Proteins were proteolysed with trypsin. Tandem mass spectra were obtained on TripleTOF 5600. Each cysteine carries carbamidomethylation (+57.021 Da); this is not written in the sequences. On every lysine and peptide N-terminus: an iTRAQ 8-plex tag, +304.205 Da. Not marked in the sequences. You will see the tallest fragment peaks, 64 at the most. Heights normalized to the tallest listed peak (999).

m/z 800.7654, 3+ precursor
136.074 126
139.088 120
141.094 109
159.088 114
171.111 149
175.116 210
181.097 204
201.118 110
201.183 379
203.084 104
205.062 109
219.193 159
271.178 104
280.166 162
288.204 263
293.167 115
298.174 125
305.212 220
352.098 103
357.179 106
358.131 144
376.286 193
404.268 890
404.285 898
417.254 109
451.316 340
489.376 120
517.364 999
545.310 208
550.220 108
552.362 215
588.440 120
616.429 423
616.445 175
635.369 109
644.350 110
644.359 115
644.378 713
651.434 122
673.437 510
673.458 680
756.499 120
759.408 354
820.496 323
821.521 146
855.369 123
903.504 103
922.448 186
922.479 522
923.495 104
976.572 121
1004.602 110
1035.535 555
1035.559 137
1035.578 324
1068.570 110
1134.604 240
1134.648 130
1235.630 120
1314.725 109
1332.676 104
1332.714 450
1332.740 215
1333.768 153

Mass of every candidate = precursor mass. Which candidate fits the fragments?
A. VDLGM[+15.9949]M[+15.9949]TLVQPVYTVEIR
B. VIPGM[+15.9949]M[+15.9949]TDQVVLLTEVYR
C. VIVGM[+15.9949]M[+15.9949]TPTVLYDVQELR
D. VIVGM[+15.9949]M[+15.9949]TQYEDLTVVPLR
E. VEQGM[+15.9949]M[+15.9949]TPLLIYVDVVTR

Candidate C: VIVGM[+15.9949]M[+15.9949]TPTVLYDVQELR.

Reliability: 99%
Peak labels:
136.07	imm(Y)
175.12	y1
271.18	y2-NH3
288.20	y2
305.21	tag ion
357.18	int VQE
376.29	a1
404.29	b1
417.25	y3
489.38	a2
517.36	b2
545.31	y4
588.44	a3
616.43	b3
644.38	y5
673.46	b4
756.50	b5-CH4SO
759.41	y6
820.50	b5
922.45	y7
1035.56	y8
1068.57	b7
1134.60	y9
1314.73	y11-H2O
1332.71	y11